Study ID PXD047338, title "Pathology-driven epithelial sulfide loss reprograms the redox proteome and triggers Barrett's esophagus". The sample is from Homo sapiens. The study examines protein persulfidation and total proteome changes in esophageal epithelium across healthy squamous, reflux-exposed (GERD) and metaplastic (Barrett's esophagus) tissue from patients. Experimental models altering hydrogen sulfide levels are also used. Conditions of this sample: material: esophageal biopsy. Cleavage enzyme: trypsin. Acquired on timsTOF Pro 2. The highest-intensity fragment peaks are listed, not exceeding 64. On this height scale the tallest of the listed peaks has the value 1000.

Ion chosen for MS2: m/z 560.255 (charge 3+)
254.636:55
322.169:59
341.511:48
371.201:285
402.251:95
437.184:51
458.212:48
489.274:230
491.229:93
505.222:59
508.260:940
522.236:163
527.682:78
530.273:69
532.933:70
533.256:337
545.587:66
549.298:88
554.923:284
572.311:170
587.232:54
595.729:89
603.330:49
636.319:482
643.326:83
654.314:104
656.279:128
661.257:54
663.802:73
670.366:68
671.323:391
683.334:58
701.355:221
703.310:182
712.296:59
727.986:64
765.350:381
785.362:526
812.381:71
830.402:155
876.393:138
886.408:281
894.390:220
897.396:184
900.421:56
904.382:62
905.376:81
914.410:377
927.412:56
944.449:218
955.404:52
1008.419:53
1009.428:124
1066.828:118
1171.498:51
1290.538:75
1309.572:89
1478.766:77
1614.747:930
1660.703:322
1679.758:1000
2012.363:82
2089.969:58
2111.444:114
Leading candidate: VRN(deam)HYNEEM(ox)SNLR
Confidence: 98%
Mods: deamidation on N3 and oxidation on M9
Theoretical neutral mass: 1677.7529 Da
Share of listed intensity explained: 50%
Bond coverage: 9 of 12
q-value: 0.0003
Species: Homo sapiens
Measured neutral mass: 1677.743 Da
Residues the ladder does not order: V1-R2, N11-R13
Marked peaks:
402.251: y3
489.274: y4
636.319: y5
765.350: y6
894.390: y7
1171.498: y9
712.296: y11 2+
371.201: b3
508.260: b4
254.636: b4 2+
671.323: b5
785.362: b6
914.410: b7
522.236: b8 2+
572.311: y5-CH4SO
701.355: y6-CH4SO
830.402: y7-CH4SO
876.393: y7-H2O
1290.538: y10-H2O
491.229: b4-NH3
897.396: b7-NH3
587.232: b9-NH3 2+
643.326: a5
886.408: a7